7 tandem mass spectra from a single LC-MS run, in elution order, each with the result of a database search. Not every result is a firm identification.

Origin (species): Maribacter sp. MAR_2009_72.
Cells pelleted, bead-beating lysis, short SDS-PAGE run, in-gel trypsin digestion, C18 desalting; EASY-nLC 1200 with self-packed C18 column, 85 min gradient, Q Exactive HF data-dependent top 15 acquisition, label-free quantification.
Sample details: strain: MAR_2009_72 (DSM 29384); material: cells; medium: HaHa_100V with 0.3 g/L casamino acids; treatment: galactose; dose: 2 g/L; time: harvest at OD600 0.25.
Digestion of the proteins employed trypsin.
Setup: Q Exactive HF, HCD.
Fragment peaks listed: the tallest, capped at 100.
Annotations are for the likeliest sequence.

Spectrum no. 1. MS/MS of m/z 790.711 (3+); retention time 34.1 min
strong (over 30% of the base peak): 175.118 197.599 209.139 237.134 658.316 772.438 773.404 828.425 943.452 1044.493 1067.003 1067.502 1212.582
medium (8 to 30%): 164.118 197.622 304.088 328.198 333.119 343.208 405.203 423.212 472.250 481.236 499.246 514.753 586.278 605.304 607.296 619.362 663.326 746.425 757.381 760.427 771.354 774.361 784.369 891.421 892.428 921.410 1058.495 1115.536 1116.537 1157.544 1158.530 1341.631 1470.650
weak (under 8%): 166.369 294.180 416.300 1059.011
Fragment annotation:
| m/z | ion |
|---|---|
| 175.12 | y1 +R |
| 343.21 | y3 +PA |
| 472.25 | y4 +E |
| 658.32 | y6 +GE |
| 757.38 | y7 +V |
| 828.43 | y8 +A |
| 943.45 | y9 +D |
| 1044.49 | y10 +T |
| 1115.54 | y11 +A |
| 1212.58 | y12 +P |
| 1341.63 | y13 +E |
| 1470.65 | y14 +E |
| 892.43 | y17^2 +ANK |
| 1067.00 | y19^2 +WY |
| 1116.54 | y20^2 +V |
| 237.13 | b2 +HV |
| 423.21 | b3 +W |
| 586.28 | b4 +Y |
| 771.35 | b6 +AN |
| 514.75 | b8^2 +KE |
| 1157.54 | b9 +E |
| 663.33 | b11^2 +PA |
| 1058.50 | y19-NH3^2 |
| 405.20 | b3-H2O |
| 209.14 | a2 |
| 784.37 | prec-H2O^3 |
| 1067.50 | y19^2+i |
Call: HVWYANKEEPATDAVGEEPAR at M+1
Reliability: 99%
Alternatives: n/a
Modified residues: none
Theoretical neutral mass: 2368.1084 Da
Explained intensity: 69%
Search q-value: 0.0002
Precursor neutral mass: 2369.111 Da (M+1 peak)

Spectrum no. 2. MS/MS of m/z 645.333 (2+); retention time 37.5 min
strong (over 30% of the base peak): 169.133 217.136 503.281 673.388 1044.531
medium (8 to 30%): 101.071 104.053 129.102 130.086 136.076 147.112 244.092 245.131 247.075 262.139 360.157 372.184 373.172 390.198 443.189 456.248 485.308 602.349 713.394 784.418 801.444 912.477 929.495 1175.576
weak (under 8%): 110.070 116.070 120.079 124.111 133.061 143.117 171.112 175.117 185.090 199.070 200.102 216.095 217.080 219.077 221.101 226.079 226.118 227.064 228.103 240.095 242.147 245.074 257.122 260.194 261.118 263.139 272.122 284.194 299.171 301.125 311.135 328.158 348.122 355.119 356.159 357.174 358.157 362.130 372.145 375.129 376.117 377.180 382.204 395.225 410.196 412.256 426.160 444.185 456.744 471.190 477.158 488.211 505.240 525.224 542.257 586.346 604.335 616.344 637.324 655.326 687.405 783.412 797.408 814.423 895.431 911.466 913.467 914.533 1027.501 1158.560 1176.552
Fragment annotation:
| m/z | ion |
|---|---|
| 147.11 | y1 +K |
| 262.14 | y2 +D |
| 390.20 | y3 +Q |
| 503.28 | y4 +L |
| 602.35 | y5 +V |
| 673.39 | y6 +A |
| 801.44 | y7 +Q |
| 929.50 | y8 +Q |
| 1044.53 | y9 +D |
| 1175.58 | y10 +M |
| 245.13 | b2 +LM |
| 360.16 | b3 +D |
| 488.21 | b4 +Q |
| 129.10 | y1-H2O |
| 130.09 | y1-NH3 |
| 372.18 | y3-H2O |
| 373.17 | y3-NH3 |
| 784.42 | y7-NH3 |
| 912.48 | y8-NH3 |
| 456.25 | y8-H2O^2 |
| 456.74 | y8-NH3^2 |
| 1027.50 | y9-NH3 |
| 471.19 | b4-NH3 |
| 217.14 | a2 |
| 143.12 | internal AV-CO |
| 171.11 | internal AV |
| 200.10 | internal QA |
| 219.08 | internal MD-CO |
| 242.15 | internal LQ |
| 244.09 | internal DQ |
| 247.08 | internal MD |
| 257.12 | internal QQ |
| 284.19 | internal AVL |
| 299.17 | internal QAV |
| 357.17 | internal LQD |
| 412.26 | internal QAVL |
| 443.19 | internal DQQA |
| 101.07 | imm Q |
| 104.05 | imm M |
Call: LMDQQAVLQDK at M+1
Reliability: 99%
Alternatives: n/a
Modified residues: none
Theoretical neutral mass: 1287.6493 Da
Explained intensity: 62%
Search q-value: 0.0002
From protein: Energy-dependent translational throttle protein EttA (ettA, A0A1H4QLP4)
Precursor neutral mass: 1288.651 Da (M+1 peak)

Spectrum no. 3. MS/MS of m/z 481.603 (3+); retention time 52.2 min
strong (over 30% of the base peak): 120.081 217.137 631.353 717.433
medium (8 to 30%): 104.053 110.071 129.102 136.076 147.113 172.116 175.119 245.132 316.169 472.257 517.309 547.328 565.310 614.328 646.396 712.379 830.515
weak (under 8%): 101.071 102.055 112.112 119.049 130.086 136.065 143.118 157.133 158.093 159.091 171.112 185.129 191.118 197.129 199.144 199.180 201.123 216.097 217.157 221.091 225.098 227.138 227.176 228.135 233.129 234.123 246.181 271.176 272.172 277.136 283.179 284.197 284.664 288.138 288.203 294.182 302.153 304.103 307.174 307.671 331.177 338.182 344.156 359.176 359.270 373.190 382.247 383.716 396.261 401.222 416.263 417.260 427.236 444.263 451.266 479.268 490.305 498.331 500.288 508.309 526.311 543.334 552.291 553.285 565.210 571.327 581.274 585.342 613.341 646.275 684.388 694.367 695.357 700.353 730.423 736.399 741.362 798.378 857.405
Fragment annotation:
| m/z | ion |
|---|---|
| 175.12 | y1 +R |
| 288.20 | y2 +L |
| 416.26 | y4 +GA |
| 517.31 | y5 +T |
| 631.35 | y6 +N |
| 730.42 | y7 +V |
| 225.10 | b2 +HS |
| 338.18 | b3 +L |
| 451.27 | b4 +L |
| 565.31 | b5 +N |
| 712.38 | b6 +F |
| 158.09 | y1-NH3 |
| 271.18 | y2-NH3 |
| 500.29 | y5-NH3 |
| 613.34 | y6-H2O |
| 614.33 | y6-NH3 |
| 307.17 | y6-H2O^2 |
| 694.37 | b6-H2O |
| 695.36 | b6-NH3 |
| 684.39 | a6 |
| 344.16 | internal NTGA |
| 110.07 | imm H |
| 120.08 | imm F |
Call: HSLLNFVNTGALR at M+1
Reliability: 99%
Alternatives: n/a
Modified residues: none
Theoretical neutral mass: 1440.7837 Da
Explained intensity: 28%
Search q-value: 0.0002
Precursor neutral mass: 1441.787 Da (M+1 peak)

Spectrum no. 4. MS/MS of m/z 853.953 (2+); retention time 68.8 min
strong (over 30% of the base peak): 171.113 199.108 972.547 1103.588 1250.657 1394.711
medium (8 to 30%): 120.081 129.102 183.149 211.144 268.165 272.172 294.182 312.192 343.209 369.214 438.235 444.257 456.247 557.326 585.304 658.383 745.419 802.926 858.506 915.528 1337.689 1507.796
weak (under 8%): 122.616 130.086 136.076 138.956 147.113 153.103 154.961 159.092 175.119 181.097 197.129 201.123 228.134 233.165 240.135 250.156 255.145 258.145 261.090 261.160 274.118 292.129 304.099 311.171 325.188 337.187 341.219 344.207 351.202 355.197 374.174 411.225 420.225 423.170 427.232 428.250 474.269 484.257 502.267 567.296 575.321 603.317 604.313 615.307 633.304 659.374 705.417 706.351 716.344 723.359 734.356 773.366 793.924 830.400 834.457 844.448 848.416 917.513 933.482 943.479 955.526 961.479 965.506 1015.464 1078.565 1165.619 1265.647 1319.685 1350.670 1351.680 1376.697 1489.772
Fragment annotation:
| m/z | ion |
|---|---|
| 175.12 | y1 +R |
| 272.17 | y2 +P |
| 343.21 | y3 +A |
| 444.26 | y4 +T |
| 658.38 | y6 +TI |
| 745.42 | y7 +S |
| 858.51 | y8 +L |
| 915.53 | y9 +G |
| 972.55 | y10 +G |
| 1103.59 | y11 +M |
| 1250.66 | y12 +F |
| 1337.69 | y13 +S |
| 1394.71 | y14 +G |
| 1507.80 | y15 +I |
| 802.93 | y16^2 +P |
| 199.11 | b2 +TP |
| 312.19 | b3 +I |
| 369.21 | b4 +G |
| 456.25 | b5 +S |
| 603.32 | b6 +F |
| 734.36 | b7 +M |
| 961.48 | b10 +GGL |
| 255.15 | y2-NH3 |
| 427.23 | y4-NH3 |
| 955.53 | y10-NH3 |
| 1319.69 | y13-H2O |
| 1376.70 | y14-H2O |
| 1489.77 | y15-H2O |
| 793.92 | y16-H2O^2 |
| 181.10 | b2-H2O |
| 294.18 | b3-H2O |
| 351.20 | b4-H2O |
| 438.24 | b5-H2O |
| 585.30 | b6-H2O |
| 716.34 | b7-H2O |
| 773.37 | b8-H2O |
| 943.48 | b10-H2O |
| 171.11 | a2 |
| 341.22 | a4 |
| 428.25 | a5 |
| 575.32 | a6 |
| 933.48 | a10 |
| 844.45 | prec-H2O^2 |
| 183.15 | internal PI-CO |
| 201.12 | internal LS |
| 211.14 | internal PI |
| 228.13 | internal GGL |
| 240.14 | internal IGS-H2O |
| 258.15 | internal IGS |
| 268.17 | internal PIG |
| 274.12 | internal GSF-H2O |
| 292.13 | internal GSF |
| 355.20 | internal PIGS |
| 423.17 | internal GSFM |
| 502.27 | internal PIGSF |
| 633.30 | internal PIGSFM |
| 120.08 | imm F |
Call: TPIGSFMGGLSTITAPR at M+1
Reliability: 99%
Alternatives: n/a
Modified residues: none
Theoretical neutral mass: 1704.8869 Da
Explained intensity: 85%
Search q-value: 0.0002
Precursor neutral mass: 1705.891 Da (M+1 peak)

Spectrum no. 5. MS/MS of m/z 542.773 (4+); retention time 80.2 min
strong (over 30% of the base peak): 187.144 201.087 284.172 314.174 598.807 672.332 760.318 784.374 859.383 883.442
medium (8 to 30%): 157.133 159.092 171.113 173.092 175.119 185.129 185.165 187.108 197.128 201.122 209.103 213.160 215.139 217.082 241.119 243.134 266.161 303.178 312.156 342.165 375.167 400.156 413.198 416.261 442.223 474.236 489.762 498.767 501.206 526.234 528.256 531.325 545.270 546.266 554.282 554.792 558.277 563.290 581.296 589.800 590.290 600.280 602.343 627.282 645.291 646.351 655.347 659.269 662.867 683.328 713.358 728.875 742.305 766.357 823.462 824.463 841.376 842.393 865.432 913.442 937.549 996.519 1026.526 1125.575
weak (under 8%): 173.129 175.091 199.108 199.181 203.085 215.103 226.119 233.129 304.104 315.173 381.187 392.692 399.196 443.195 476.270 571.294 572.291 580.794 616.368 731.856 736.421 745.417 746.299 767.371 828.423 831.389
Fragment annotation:
| m/z | ion |
|---|---|
| 284.17 | y2 +HK |
| 399.20 | y3 +D |
| 546.27 | y4 +F |
| 683.33 | y5 +H |
| 784.37 | y6 +T |
| 392.69 | y6^2 |
| 883.44 | y7 +V |
| 442.22 | y7^2 |
| 996.52 | y8 +I |
| 498.77 | y8^2 |
| 1125.58 | y9 +E |
| 563.29 | y9^2 |
| 598.81 | y10^2 +A |
| 655.35 | y11^2 +I |
| 199.11 | b2 +TP |
| 342.17 | b3 +E(+14.02) |
| 413.20 | b4 +A |
| 645.29 | b6 +MT |
| 760.32 | b7 +D |
| 859.38 | b8 +V |
| 266.16 | y2-H2O |
| 381.19 | y3-H2O |
| 528.26 | y4-H2O |
| 766.36 | y6-H2O |
| 865.43 | y7-H2O |
| 489.76 | y8-H2O^2 |
| 554.28 | y9-H2O^2 |
| 589.80 | y10-H2O^2 |
| 590.29 | y10-NH3^2 |
| 646.35 | y11-H2O^2 |
| 526.23 | b5-H2O |
| 627.28 | b6-H2O |
| 742.31 | b7-H2O |
| 841.38 | b8-H2O |
| 171.11 | a2 |
| 314.17 | a3 |
| 831.39 | a8 |
| 157.13 | internal IA-CO |
| 173.09 | internal AE-CO |
| 173.13 | internal VT-CO |
| 175.09 | internal AM-CO |
| 185.13 | internal IA |
| 185.17 | internal VI-CO |
| 187.11 | internal E(+14.02)A-CO |
| 201.09 | internal AE |
| 201.12 | internal VT |
| 203.09 | internal AM |
| 213.16 | internal VI |
| 215.10 | internal E(+14.02)A |
| 215.14 | internal EI-CO |
| 217.08 | internal TD |
| 241.12 | internal PE(+14.02) |
| 243.13 | internal EI |
| 312.16 | internal PE(+14.02)A |
| 443.20 | internal PE(+14.02)AM |
| 501.21 | internal THFD |
| 659.27 | internal PE(+14.02)AMTD |
Call: TPE(+14.02)AMTDVIAEIVTHFDHK
Reliability: 85%
Alternatives: n/a
Modified residues: methylation on E3
Theoretical neutral mass: 2167.0620 Da
Explained intensity: 67%
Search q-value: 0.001
Precursor neutral mass: 2167.063 Da

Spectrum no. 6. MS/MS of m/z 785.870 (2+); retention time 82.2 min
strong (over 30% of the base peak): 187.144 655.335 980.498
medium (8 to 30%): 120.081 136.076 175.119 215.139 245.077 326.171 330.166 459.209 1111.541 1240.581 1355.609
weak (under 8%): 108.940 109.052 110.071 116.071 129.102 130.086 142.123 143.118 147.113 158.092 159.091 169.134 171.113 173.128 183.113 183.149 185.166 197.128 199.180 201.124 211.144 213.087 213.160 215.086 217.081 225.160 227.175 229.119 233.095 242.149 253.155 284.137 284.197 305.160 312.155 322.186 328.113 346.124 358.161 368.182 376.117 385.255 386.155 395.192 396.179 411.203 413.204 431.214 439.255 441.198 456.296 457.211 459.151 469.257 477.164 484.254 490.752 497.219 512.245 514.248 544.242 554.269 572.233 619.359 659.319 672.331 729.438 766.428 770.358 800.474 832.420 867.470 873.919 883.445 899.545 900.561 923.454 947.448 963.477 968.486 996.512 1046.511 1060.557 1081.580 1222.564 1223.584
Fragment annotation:
| m/z | ion |
|---|---|
| 175.12 | y1 +R |
| 322.19 | y2 +F |
| 469.26 | y3 +F |
| 655.34 | y4 +W |
| 770.36 | y5 +D |
| 883.45 | y6 +L |
| 980.50 | y7 +P |
| 490.75 | y7^2 |
| 1111.54 | y8 +M |
| 1240.58 | y9 +E |
| 1355.61 | y10 +D |
| 215.14 | b2 +TI |
| 330.17 | b3 +D |
| 459.21 | b4 +E |
| 158.09 | y1-NH3 |
| 305.16 | y2-NH3 |
| 963.48 | y7-NH3 |
| 1222.56 | y9-H2O |
| 197.13 | b2-H2O |
| 312.16 | b3-H2O |
| 441.20 | b4-H2O |
| 572.23 | b5-H2O |
| 187.14 | a2 |
| 431.21 | a4 |
| 183.15 | internal PL-CO |
| 201.12 | internal ID-CO |
| 211.14 | internal PL |
| 217.08 | internal DE-CO |
| 229.12 | internal ID |
| 245.08 | internal DE |
| 326.17 | internal PLD |
| 358.16 | internal IDE |
| 376.12 | internal DEM |
| 457.21 | internal MPLD |
| 659.32 | internal PLDWF |
| 120.08 | imm F |
| 159.09 | imm W |
Call: TIDEMPLDWFFR at M+1
Reliability: 99%
Alternatives: n/a
Modified residues: none
Theoretical neutral mass: 1568.7334 Da
Explained intensity: 75%
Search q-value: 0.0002
Precursor neutral mass: 1569.725 Da (M+1 peak)

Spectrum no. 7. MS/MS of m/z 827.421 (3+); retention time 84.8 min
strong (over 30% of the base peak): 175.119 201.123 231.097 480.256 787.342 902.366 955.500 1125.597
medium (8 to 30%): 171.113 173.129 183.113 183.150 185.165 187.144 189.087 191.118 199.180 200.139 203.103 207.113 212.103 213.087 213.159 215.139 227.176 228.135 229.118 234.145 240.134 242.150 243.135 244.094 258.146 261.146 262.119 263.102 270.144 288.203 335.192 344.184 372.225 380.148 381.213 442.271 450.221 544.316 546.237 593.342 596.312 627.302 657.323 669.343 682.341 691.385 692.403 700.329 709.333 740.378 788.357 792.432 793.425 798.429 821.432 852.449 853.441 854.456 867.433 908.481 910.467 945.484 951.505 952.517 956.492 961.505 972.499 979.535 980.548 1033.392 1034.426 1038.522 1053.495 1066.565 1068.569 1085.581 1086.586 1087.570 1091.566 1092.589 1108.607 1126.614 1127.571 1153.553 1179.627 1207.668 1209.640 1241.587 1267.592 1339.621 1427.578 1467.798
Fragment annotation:
| m/z | ion |
|---|---|
| 175.12 | y1 +R |
| 544.32 | y5 |
| 691.39 | y6 +F |
| 792.43 | y7 +T |
| 955.50 | y8 +Y |
| 1068.57 | y9 +I |
| 1125.60 | y10 +G |
| 798.43 | y14^2 |
| 171.11 | b2 +GI |
| 228.14 | b3 +G |
| 200.14 | a3 |
| 821.43 | prec-H2O^3 |
Call: GIGPQMEATLN(+0.98)EIGIYTFAQVAR
Reliability: 65%
Alternatives: GIGPQMEATLNEIGIYTFAQVAR at M+1 (15%); GIGPQ(+0.98)MEATLNEIGIYTFAQVAR (10%)
A deamidated peptide is hard to tell from a heavier isotope of the unmodified one.
From protein: Prokaryotic molybdopterin-containing oxidoreductase family, membrane subunit (SAMN05192540_1744, A0A1H4MTF1)
Precursor neutral mass: 2479.241 Da